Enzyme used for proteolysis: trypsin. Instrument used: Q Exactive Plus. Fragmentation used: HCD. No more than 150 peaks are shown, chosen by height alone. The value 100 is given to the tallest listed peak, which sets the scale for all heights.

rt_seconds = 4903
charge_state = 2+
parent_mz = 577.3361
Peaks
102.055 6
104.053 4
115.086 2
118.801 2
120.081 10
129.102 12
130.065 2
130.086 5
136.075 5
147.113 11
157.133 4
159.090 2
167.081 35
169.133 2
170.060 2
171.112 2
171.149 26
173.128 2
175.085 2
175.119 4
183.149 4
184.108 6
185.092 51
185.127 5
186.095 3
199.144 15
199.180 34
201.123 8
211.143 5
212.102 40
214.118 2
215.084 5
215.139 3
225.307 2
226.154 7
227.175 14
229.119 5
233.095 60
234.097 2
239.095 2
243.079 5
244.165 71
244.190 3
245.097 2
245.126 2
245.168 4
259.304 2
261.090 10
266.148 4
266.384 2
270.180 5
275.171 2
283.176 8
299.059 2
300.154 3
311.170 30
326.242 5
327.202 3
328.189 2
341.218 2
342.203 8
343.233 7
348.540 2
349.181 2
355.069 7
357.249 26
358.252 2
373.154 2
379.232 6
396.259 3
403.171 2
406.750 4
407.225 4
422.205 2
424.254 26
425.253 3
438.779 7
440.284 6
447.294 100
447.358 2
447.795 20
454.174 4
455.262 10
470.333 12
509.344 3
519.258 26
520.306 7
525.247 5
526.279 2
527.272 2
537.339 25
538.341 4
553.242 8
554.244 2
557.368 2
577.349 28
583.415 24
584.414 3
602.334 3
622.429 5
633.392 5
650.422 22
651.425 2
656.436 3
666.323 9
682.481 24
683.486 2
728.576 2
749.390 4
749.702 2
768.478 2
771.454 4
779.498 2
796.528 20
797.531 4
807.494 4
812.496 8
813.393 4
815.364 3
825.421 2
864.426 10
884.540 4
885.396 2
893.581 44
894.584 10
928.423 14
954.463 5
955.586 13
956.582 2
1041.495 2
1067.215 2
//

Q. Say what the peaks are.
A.
ion	m/z
y1+ +K	147.113
y2+ +P	244.165
y3+ +L	357.249
y4+ +I	470.333
y5+ +L	583.415
y6+ +V	682.481
y7+ +N	796.528
y8+ +P	893.581
y8++	447.294
b2+ +EM	261.090
y1-H2O+	129.102
y1-NH3+	130.086
y2-H2O+	226.154
y7-NH3+	779.498
y8-NH3++	438.779
b2-H2O+	243.079
b4-H2O+	454.174
b5-H2O+	553.242
b6-H2O+	666.323
a1+	102.055
a2+	233.095
int LP-CO	183.149
int PN-CO	184.108
int LI-CO	199.180
int LP	211.143
int PN	212.102
int NV	214.118
int LI	227.175
int PNV	311.170
int VLI	326.242
int NVL	327.202
int PNVL	424.254
int NVLI	440.284
int PNVLI	537.339
int PNVLIL	650.422
immonium M	104.053
a2+ M+1	234.097
y3+ M+1	358.252
int PNVL M+1	425.253
y8++ M+1	447.795
int PNVLI M+1	538.341
b5-H2O+ M+1	554.244
y5+ M+1	584.414
int PNVLIL M+1	651.425
y6+ M+1	683.486
y7+ M+1	797.531
y8+ M+1	894.584

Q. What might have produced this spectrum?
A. EMPNVLILPK (0.99)
Further peaks fit a co-eluting peptide: VVALDVTLPVK (2+, m/z 577.36): b2+ 199.144, b3+ 270.180, y3+ 343.233, y5+ 557.368, y6+ 656.436, y7+ 771.454, y8+ 884.540, y9+ 955.586